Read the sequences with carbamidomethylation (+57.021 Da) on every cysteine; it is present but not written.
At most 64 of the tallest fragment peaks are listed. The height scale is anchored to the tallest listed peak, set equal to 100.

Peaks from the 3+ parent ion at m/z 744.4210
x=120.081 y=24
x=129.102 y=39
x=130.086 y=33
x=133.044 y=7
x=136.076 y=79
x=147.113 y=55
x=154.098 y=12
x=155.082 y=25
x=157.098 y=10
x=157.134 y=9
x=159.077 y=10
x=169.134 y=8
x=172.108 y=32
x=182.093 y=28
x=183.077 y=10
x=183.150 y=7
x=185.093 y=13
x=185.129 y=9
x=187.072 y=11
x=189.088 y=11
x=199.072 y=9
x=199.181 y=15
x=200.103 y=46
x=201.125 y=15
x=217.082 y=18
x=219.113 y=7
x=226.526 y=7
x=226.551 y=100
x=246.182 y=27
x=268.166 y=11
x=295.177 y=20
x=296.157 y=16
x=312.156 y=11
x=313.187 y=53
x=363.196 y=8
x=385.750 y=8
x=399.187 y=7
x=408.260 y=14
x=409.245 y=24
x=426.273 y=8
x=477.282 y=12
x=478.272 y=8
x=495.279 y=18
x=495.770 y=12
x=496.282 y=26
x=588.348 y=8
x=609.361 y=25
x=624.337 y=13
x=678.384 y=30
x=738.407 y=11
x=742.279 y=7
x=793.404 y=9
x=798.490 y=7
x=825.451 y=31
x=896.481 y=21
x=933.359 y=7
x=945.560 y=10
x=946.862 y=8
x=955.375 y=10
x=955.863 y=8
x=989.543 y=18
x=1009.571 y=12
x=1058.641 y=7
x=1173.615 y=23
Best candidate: FALKQPIFLPSPVDPLYSAK
Confidence: 90%
Calculated mass: 2230.2402 Da; Mass error: +0.4 ppm; Backbone bonds with an ion: 8 of 19; Precursor neutral mass: 2230.241 Da
Fragment matches: 147.113 -> y1 | 678.384 -> y6 | 793.404 -> y7 | 1173.615 -> y11 | 219.113 -> b2 | 588.348 -> b5 | 798.490 -> b7 | 945.560 -> b8 | 1058.641 -> b9 | 129.102 -> y1-H2O | 130.086 -> y1-NH3 | 201.125 -> y2-NH3 | 312.156 -> PVD internal | 399.187 -> SPVD internal | 120.081 -> immonium F | 136.076 -> immonium Y

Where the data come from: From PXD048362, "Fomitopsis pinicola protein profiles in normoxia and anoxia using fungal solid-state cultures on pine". The sample was obtained from Fomitopsis pinicola. Proteins were digested with trypsin. Acquired on Orbitrap Exploris 480.